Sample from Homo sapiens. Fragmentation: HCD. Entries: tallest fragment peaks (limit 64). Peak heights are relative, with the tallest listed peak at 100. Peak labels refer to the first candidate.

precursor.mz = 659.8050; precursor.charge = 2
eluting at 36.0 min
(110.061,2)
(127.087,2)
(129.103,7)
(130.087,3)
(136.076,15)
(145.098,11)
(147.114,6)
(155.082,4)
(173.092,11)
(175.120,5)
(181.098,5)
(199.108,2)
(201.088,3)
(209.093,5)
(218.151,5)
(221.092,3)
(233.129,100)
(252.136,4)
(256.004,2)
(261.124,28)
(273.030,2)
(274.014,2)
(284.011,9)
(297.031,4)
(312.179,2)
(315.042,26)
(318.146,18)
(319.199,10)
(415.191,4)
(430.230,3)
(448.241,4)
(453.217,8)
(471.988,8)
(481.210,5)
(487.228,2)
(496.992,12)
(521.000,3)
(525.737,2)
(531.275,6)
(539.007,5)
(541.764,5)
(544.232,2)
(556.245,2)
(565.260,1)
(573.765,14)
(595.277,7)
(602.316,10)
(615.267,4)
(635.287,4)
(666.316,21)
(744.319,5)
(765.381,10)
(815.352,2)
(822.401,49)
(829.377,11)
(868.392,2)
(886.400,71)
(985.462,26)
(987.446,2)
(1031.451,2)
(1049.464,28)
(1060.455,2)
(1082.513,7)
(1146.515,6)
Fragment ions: [(886.400, "y8"), (822.401, "y8-CH4SO"), (1049.464, "y9"), (985.462, "y9-CH4SO"), (666.316, "y6"), (318.146, "int(PYG)"), (136.076, "imm Y"), (573.765, "y10++"), (829.377, "y7"), (145.098, "a2"), (173.092, "b2"), (319.199, "y3"), (765.381, "y7-CH4SO"), (602.316, "y6-CH4SO"), (1082.513, "y10-CH4SO"), (129.103, "y1-H2O"), (595.277, "y5"), (531.275, "y5-CH4SO"), (147.114, "y1"), (1146.515, "y10"), (541.764, "y10-CH4SO++"), (481.210, "int(PYGY)"), (218.151, "y2"), (448.241, "y4"), (415.191, "y7++"), (155.082, "b2-H2O"), (252.136, "b3-H2O"), (635.287, "b6-H2O"), (430.230, "y4-H2O"), (130.087, "y1-NH3"), (1031.451, "y9-H2O"), (868.392, "y8-H2O")]
Proposed sequence: ATPYGYAM[Oxidation]ETAK - 99%
Elemental formula: C58H87N13O20S; Monoisotopic mass: 1317.5911 Da; Matched intensity: 60%; Source protein: Probable bifunctional dTTP/UTP pyrophosphatase/methyltransferase protein (ASMTL, O95671); Location: 52-63; Protein's organism: Homo sapiens; Neutral mass: 1317.595 Da; Residues whose order the peaks leave open: A1-T2